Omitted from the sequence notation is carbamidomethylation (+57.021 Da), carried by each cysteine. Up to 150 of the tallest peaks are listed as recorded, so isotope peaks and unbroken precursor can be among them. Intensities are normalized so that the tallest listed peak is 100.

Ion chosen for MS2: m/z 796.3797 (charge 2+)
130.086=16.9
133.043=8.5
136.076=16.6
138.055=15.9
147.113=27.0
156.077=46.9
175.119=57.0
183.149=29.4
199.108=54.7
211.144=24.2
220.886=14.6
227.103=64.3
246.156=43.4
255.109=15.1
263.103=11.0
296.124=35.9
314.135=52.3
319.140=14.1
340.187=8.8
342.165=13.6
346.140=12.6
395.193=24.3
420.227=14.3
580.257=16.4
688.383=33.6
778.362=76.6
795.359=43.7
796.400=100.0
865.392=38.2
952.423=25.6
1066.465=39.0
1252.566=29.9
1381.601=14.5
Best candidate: IPESVNSSPTCCLK (confidence 99%)
PTMs: only the fixed ones; Elemental formula: C65H110N18O24S2; Theoretical neutral mass: 1590.7382 Da; Precursor error: +4.2 ppm; Explained intensity: 55%; Protein: C-C motif chemokine (CCL16, A0A9L0RAR0); Neutral mass: 1590.745 Da
Peak identities:
y6: 778.362
int PE: 227.103
int PT: 199.108
int PES: 314.135
y9: 1066.465
y7: 865.392
int PES-H2O: 296.124
y11: 1252.566
a2: 183.149
y1: 147.113
y8: 952.423
b2: 211.144
y1-NH3: 130.086
y4: 580.257
y12: 1381.601
y3: 420.227
b3: 340.187
imm. C(cam): 133.043

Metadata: Organism of origin: Equus caballus. Sample conditions: material: synovial fluid; health: healthy; collection: post mortem, abattoir; extract: ProteoMiner low-abundance protein enrichment, on-bead tryptic digest. Proteolysis was carried out with trypsin. Data were collected on Q Exactive.